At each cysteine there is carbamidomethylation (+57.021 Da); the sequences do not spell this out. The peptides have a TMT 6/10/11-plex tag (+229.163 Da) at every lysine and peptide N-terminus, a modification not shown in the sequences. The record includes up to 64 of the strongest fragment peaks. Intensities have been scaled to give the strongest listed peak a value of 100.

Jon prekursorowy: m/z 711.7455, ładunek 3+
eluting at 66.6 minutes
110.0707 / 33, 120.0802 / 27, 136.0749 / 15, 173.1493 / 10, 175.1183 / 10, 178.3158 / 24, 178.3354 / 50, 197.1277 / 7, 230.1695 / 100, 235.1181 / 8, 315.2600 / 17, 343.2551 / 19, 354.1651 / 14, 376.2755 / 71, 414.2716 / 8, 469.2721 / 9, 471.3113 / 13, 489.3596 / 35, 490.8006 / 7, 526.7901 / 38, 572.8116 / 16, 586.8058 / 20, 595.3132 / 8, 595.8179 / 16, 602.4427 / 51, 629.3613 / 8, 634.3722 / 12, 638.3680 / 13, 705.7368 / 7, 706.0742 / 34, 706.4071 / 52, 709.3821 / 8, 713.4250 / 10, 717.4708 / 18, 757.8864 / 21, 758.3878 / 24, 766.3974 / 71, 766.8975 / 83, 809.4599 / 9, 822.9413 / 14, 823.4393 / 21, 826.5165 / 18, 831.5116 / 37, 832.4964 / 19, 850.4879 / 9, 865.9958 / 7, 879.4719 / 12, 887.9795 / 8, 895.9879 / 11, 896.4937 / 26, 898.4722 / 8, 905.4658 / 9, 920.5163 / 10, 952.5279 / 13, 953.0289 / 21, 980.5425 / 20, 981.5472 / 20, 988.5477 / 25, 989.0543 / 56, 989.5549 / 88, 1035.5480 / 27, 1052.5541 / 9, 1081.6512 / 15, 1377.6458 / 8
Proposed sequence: LQYFRDHINDIIK
Chance of being right: 99%
Mods: only the fixed ones
Theoretical neutral mass: 2132.2148 Da
From protein: Ras GTPase-activating-like protein IQGAP1 (IQGAP1, P46940)
Position in protein: 829-841
Taxon: Homo sapiens
Order taken from the database: F4-R5
Matched peaks: 110.0707: immonium H; 120.0802: immonium F; 136.0749: immonium Y; 230.1695: intact tag; 315.2600: a1; 343.2551: b1; 376.2755: y1; 469.2721: b5++; 471.3113: b2; 489.3596: y2; 526.7901: b6++; 586.8058: b7-NH3++; 595.3132: b7++; 602.4427: y3; 634.3722: b3; 705.7368: precursor-H2O+++; 706.0742: precursor-NH3+++; 706.4071: precursor-NH3+++ isotope; 717.4708: y4; 757.8864: b10-NH3++; 758.3878: b10-NH3++ isotope; 766.3974: b10++; 766.8975: b10++ isotope; 822.9413: b11++; 823.4393: y11-NH3++; 831.5116: y5; 879.4719: b12++; 895.9879: y12++; 920.5163: b5-NH3; 1035.5480: b6-NH3; 1052.5541: b6; 1081.6512: y7

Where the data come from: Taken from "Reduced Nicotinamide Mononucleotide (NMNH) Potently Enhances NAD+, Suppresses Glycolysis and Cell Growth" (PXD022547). Sample origin: Homo sapiens. Sample conditions: material: cultured cells. Digested with trypsin. Acquired on Orbitrap Fusion Lumos with HCD.